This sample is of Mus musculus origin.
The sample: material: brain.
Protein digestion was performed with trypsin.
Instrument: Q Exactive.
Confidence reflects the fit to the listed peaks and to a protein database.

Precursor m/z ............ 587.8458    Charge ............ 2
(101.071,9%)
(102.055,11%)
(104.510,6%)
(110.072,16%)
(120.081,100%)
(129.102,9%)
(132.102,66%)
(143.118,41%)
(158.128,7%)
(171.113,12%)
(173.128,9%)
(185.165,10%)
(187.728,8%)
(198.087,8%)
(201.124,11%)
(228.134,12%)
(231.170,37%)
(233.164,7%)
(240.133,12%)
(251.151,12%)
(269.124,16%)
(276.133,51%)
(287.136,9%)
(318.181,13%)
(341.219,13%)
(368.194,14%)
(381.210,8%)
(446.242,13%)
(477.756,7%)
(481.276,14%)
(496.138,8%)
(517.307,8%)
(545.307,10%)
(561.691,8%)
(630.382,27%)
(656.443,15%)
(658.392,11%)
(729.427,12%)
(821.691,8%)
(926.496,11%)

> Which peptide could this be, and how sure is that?
GLFQVLAGGTVL, probability 0.99

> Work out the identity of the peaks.
m/z 132.102: y1
m/z 231.170: y2
m/z 630.382: y7
m/z 171.113: b2
m/z 318.181: b3
m/z 446.242: b4
m/z 545.307: b5
m/z 658.392: b6
m/z 729.427: b7
m/z 143.118: a2
m/z 173.128: TV-28 internal
m/z 201.124: TV internal
m/z 228.134: QV internal
m/z 276.133: FQ internal
m/z 287.136: AGGT internal
m/z 341.219: QVL internal
m/z 101.071: Q immonium
m/z 120.081: F immonium

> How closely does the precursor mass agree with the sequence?
Calculation gives m/z 587.8452, hence an error of +1.1 ppm.

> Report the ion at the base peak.
Ion F immonium is the peak at m/z 120.081: the immonium ion of phenylalanine.

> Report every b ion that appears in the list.
b2, b3, b4, b5, b6 and b7.